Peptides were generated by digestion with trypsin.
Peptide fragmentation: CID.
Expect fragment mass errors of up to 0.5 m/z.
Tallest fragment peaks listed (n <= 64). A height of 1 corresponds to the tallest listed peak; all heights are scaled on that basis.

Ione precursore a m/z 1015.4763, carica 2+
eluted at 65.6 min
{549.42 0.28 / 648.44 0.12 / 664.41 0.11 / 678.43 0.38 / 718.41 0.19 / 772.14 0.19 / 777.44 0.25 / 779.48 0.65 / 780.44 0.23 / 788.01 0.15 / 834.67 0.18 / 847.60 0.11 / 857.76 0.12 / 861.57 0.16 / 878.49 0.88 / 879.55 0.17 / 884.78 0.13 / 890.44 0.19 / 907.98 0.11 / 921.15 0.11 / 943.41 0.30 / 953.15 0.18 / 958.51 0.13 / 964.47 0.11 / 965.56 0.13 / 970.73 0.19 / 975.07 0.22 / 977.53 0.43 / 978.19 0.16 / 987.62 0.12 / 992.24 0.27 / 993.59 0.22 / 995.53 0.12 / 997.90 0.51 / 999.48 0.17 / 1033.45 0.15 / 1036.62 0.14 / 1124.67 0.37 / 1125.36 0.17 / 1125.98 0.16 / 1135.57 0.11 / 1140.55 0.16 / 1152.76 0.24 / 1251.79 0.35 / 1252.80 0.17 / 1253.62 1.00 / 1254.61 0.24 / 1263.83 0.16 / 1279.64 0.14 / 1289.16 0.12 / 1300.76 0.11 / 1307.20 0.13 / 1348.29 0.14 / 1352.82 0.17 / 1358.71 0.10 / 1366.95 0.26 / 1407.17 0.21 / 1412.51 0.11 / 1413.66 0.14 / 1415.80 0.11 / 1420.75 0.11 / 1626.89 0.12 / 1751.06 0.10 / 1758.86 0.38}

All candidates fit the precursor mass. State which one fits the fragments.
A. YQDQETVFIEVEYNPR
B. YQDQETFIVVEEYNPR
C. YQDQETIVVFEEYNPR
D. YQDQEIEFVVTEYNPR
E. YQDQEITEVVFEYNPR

D, sequence YQDQEIEFVVTEYNPR.

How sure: high
Fragment ions: 549.42 is y(4), 664.41 is b(5), 678.43 is y(5), 777.44 is b(6), 779.48 is y(6), 780.44 is y(6) 13C, 878.49 is y(7), 879.55 is y(7) 13C, 977.53 is y(8), 1124.67 is y(9), 1135.57 is b(9)-17, 1152.76 is b(9), 1251.79 is b(10), 1252.80 is b(10) 13C, 1253.62 is y(10), 1254.61 is y(10) 13C, 1352.82 is b(11), 1626.89 is b(13)-18, 1758.86 is b(14)